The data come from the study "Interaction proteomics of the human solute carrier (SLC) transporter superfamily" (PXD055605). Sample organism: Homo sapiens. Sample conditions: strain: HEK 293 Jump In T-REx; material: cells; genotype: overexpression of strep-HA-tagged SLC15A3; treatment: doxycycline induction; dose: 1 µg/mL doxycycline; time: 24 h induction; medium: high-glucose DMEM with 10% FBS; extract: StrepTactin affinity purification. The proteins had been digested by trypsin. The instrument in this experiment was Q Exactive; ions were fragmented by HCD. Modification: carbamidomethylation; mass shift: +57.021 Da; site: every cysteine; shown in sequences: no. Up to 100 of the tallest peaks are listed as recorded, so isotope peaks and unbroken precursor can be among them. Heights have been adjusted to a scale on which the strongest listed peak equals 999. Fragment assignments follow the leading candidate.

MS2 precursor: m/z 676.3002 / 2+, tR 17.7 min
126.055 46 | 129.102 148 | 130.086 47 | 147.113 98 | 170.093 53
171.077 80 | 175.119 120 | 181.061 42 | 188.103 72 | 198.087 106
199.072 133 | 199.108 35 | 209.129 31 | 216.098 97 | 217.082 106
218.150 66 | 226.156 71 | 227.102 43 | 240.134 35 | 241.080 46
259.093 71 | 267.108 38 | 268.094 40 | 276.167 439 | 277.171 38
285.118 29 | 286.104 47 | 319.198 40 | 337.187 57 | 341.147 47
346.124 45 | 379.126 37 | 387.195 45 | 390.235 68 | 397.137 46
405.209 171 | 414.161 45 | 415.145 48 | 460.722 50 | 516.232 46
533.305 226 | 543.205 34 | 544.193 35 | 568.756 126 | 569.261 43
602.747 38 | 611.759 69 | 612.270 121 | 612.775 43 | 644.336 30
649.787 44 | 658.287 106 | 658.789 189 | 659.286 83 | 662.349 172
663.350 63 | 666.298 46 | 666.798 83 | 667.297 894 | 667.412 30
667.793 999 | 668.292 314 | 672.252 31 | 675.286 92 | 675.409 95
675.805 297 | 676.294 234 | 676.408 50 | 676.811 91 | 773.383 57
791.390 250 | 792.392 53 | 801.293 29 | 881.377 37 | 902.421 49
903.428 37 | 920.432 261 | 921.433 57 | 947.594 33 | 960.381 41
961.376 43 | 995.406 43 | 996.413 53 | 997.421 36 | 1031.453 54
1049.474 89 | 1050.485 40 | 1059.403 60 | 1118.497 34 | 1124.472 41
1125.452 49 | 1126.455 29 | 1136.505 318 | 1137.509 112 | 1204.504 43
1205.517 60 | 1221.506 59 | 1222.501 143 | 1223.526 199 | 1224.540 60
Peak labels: 175.12 (y1), 276.17 (y2), 405.21 (y3), 533.31 (y4), 662.35 (y5), 791.39 (y6), 920.43 (y7), 460.72 (y7^2+), 1049.47 (y8), 1136.51 (y9), 568.76 (y9^2+), 612.27 (y10^2+), 216.10 (b2), 387.20 (y3-H2O), 644.34 (y5-H2O), 773.38 (y6-H2O), 902.42 (y7-H2O), 516.23 (y8-H2O^2+), 1118.50 (y9-H2O), 198.09 (b2-H2O), 199.07 (b2-NH3), 285.12 (b3-H2O), 286.10 (b3-NH3), 414.16 (b4-H2O), 415.15 (b4-NH3), 543.21 (b5-H2O), 544.19 (b5-NH3), 672.25 (b6-H2O), 801.29 (b7-H2O), 1059.40 (b9-NH3), 188.10 (a2), 667.30 (prec-H2O^2+), 667.79 (prec-NH3^2+), 217.08 (internal-SE), 241.08 (internal-EE-H2O), 259.09 (internal-EE), 346.12 (internal-SEE), 277.17 (y2 M+1), 569.26 (y9^2+ M+1), 612.78 (y10^2+ M+1), 663.35 (y5 M+1), 668.29 (prec-NH3^2+ M+1), 792.39 (y6 M+1), 903.43 (y7-H2O M+1), 921.43 (y7 M+1), 1050.49 (y8 M+1), 1137.51 (y9 M+1)
Best candidate: QSSEEEEKETR (99%)
Molecular formula: C52H86N16O26; Share of listed intensity explained: 63%; Order not shown by the fragments: none
Probably co-isolated: KPENSECDATAK, 2+, precursor 675.30. Ions: 147.11 (y1), 218.15 (y2), 226.16 (b2), 319.20 (y3), 390.24 (y4), 995.41 (y9), 1221.51 (y11)